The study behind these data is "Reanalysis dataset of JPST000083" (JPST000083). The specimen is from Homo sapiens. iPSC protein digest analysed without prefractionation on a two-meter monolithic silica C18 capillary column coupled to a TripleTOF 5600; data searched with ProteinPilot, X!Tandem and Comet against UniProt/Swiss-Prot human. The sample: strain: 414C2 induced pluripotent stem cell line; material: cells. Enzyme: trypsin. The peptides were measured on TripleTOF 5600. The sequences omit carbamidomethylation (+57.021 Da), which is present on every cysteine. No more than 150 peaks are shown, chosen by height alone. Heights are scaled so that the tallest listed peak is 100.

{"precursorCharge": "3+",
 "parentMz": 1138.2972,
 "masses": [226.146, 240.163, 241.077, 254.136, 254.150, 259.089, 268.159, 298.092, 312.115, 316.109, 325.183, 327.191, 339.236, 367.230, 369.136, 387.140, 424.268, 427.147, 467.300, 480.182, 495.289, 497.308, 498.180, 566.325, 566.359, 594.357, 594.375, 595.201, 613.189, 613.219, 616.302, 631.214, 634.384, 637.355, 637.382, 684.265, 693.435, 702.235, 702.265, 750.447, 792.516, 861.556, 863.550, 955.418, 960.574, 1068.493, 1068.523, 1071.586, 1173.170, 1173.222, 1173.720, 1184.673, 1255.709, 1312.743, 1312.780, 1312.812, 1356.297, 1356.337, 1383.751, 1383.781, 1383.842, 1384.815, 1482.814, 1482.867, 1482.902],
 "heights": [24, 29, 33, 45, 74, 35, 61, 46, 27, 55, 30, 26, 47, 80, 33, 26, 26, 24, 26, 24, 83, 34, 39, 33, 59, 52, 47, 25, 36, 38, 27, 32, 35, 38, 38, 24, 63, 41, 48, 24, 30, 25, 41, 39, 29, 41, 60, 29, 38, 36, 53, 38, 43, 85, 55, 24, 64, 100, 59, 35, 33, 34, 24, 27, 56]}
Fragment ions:
ion	m/z
y4	566.325
y5 +A	637.355
y6 +I	750.447
y9 +SSF	1071.586
y10 +I	1184.673
y11 +A	1255.709
y12 +G	1312.743
y13 +A	1383.751
y14 +V	1482.814
y24^2+	1173.170
y28^2+	1356.297
b3 +EGE	316.109
b6 +EAD	631.214
b7 +A	702.265
b10 +PGV	955.418
b11 +I	1068.493
b4-H2O	427.147
b5-H2O	498.180
b6-H2O	613.219
PGV internal	254.150
PGIVGA internal	495.289
Leading candidate: EGEEADAPGVIPGIVGAVVVAVAGAISSFIAYQKK
Probability correct: 90%
Modifications: none
Elemental formula: C155H250N38O48
Calculated monoisotopic mass: 3411.8290 Da
Mass error: +11.9 ppm
Matched intensity: 35%
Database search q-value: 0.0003
Protein: CD99 antigen (CD99, P14209)
Protein positions: 117-151
Precursor neutral mass: 3411.870 Da